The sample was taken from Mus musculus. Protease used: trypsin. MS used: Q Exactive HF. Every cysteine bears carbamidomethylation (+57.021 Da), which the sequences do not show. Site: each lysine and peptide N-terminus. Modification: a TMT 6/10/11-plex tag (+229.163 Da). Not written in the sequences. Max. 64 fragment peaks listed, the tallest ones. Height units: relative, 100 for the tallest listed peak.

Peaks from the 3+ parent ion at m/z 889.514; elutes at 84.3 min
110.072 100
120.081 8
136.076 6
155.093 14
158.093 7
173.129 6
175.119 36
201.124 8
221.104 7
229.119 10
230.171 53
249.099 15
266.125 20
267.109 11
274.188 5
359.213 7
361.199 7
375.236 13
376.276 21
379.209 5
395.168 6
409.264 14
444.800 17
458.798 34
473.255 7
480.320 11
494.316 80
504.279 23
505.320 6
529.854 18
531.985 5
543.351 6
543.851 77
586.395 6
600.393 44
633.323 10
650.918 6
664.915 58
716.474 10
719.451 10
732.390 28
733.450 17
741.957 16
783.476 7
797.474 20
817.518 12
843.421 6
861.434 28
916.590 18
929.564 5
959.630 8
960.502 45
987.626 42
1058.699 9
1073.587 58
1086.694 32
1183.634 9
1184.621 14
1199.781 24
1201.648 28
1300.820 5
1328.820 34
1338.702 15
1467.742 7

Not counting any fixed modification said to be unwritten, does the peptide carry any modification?
No, there is none to report.

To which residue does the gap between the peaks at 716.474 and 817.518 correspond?
Gap: 101.044 | Match: threonine (T) | Residue mass: 101.048

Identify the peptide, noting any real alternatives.
1. EKTVAVLEHQLVEVEETVR	very strong

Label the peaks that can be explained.
110.072  immonium H
158.093  y1-NH3
173.129  internal-TV-CO
175.119  y1
201.124  internal-TV
229.119  internal-VE
230.171  whole tag
249.099  internal-EH-H2O
266.125  internal-HQ
267.109  internal-EH
274.188  y2
359.213  b1
375.236  y3
379.209  internal-HQL
395.168  internal-EHQ
409.264  b3^2+
458.798  b4^2+
494.316  b5^2+
504.279  y4
543.851  b6^2+
600.393  b7^2+
633.323  y5
664.915  b8^2+
716.474  b2
732.390  y6
733.450  b9^2+
797.474  b10^2+
817.518  b3
843.421  y7-H2O
861.434  y7
916.590  b4
959.630  a5
960.502  y8
987.626  b5
1058.699  a6
1073.587  y9
1086.694  b6
1183.634  y10-H2O
1184.621  y10-NH3
1199.781  b7
1201.648  y10
1300.820  a8
1328.820  b8
1338.702  y11
1467.742  y12

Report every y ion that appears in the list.
y1, y2, y3, y4, y5, y6, y7, y8, y9, y10, y11 and y12.

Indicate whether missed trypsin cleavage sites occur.
Yes, 1: after K2.

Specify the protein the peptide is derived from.
Tripartite motif-containing protein 72 (Trim72, Q1XH17), residues 148 to 166.